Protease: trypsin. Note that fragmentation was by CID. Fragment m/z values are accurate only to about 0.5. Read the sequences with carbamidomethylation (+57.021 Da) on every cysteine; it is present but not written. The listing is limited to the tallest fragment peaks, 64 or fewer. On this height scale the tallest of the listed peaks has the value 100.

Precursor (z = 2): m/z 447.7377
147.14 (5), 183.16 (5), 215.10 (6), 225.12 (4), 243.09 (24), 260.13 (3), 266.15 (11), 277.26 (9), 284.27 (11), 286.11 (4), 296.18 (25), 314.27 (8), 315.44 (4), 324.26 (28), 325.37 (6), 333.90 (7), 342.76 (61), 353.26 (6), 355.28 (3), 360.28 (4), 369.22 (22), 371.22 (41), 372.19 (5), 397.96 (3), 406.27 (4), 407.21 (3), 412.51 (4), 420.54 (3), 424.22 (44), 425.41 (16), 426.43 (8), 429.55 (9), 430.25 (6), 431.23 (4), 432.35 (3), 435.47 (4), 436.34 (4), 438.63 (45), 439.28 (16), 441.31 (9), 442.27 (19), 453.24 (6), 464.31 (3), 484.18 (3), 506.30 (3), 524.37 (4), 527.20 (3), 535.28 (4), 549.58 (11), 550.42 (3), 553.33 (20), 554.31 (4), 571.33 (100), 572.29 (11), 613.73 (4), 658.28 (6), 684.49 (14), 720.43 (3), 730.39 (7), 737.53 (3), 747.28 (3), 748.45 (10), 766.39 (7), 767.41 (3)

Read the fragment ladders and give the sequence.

Neutral mass 893.461 Da (precursor m/z 447.7377, 2+).

We read the y series from the C-terminus, starting from water plus a proton (19.018):
y1 147.14: +128.12 = K/Q
y2 284.27: +137.13 = H
y3 371.22: +86.95 = S
y4 442.27: +71.05 = A
y5 571.33: +129.06 = E
y6 684.49: +113.16 = L/I
Remaining mass between the last y ion and MH+: 209.98 = maybe L/I + P; order not shown

b series, read from the N-terminus, starting from a proton (1.007):
b(n) 324.26: +323.25 = maybe C(+57.02) + Y, or H + W; order not shown
b(n) 453.24: +128.98 = E
b(n) 524.37: +71.13 = A
b(n) 748.45: +224.08 = maybe H + S; order not shown
From the final b ion to the full peptide (MH+, water subtracted): 128.01 = K/Q

Putting the steps together: [209.98 Da]LEASH(K/Q). This is not a full sequence. I and L are not distinguished.

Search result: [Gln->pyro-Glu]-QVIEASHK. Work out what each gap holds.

209.98: [Gln->pyro-Glu]-QV, 210.100 by calculation
The peptide's calculated mass is 893.461 Da.

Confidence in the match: very strong
Matched peaks:
147.14  y(1)+
183.16  a(2)+
266.15  y(2)-H2O+
277.26  y(5)-H2O++
284.27  y(2)+
296.18  a(3)+
324.26  b(3)+
342.76  y(6)++
353.26  y(3)-H2O+
371.22  y(3)+
372.19  y(3)+ M+1
436.34  b(4)-NH3+
438.63  p-H2O++
442.27  y(4)+
453.24  b(4)+
506.30  b(5)-H2O+
524.37  b(5)+
553.33  y(5)-H2O+
571.33  y(5)+
572.29  y(5)+ M+1
684.49  y(6)+
720.43  a(7)+
730.39  b(7)-H2O+
748.45  b(7)+